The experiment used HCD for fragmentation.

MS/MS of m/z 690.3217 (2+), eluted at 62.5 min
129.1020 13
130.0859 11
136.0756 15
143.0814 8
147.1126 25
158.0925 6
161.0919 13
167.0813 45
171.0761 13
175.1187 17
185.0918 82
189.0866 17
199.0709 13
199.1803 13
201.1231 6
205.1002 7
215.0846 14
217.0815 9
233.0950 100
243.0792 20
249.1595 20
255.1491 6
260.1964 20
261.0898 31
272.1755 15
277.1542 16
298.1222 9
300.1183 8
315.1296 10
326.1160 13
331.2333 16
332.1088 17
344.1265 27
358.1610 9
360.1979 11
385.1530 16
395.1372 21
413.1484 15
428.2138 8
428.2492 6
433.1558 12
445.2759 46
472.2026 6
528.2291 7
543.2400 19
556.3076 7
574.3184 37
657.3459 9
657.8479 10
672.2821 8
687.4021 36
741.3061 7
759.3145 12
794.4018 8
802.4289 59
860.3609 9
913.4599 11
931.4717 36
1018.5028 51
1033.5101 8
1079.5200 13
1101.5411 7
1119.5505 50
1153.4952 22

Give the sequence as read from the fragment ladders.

Precursor at m/z 690.3217 and 2+, hence neutral mass 1378.629 Da.

y-ion ladder, read starting at the C-terminus, from H2O plus a proton (19.018):
y1 147.1126: +128.0948 = K
y2 260.1964: +113.0838 = L/I
y3 331.2333: +71.0369 = A
y4 445.2759: +114.0426 = N
y5 574.3184: +129.0425 = E
y6 687.4021: +113.0837 = L/I
y7 802.4289: +115.0268 = D
y8 931.4717: +129.0428 = E
y9 1018.5028: +87.0311 = S
y10 1119.5505: +101.0477 = T
From the last y ion to the whole peptide (MH+): 260.09 = a gap (could be E + M, in either order)

Reading, N- to C-terminus: <gap 260.09>TSEDLENALK (unresolved stretches are given as masses). L stands for leucine or isoleucine, which have the same mass.

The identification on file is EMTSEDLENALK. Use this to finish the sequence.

Gap 260.09 -> EM (260.083)
Peptide mass: 1378.629 Da (calculated).

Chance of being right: 99%
Assignments:
129.1020,y1-H2O
130.0859,y1-NH3
147.1126,y1
161.0919,internal-TS-CO
171.0761,internal-TS-H2O
189.0866,internal-TS
199.0709,internal-SE-H2O
217.0815,internal-SE
233.0950,a2
243.0792,b2-H2O
260.1964,y2
261.0898,b2
315.1296,internal-ENA
331.2333,y3
332.1088,internal-SED
344.1265,b3-H2O
358.1610,internal-EDL
428.2138,internal-LENA
428.2492,y4-NH3
433.1558,internal-TSED
445.2759,y4
472.2026,internal-DLEN
556.3076,y5-H2O
574.3184,y5
687.4021,y6
802.4289,y7
913.4599,y8-H2O
931.4717,y8
1018.5028,y9
1101.5411,y10-H2O
1119.5505,y10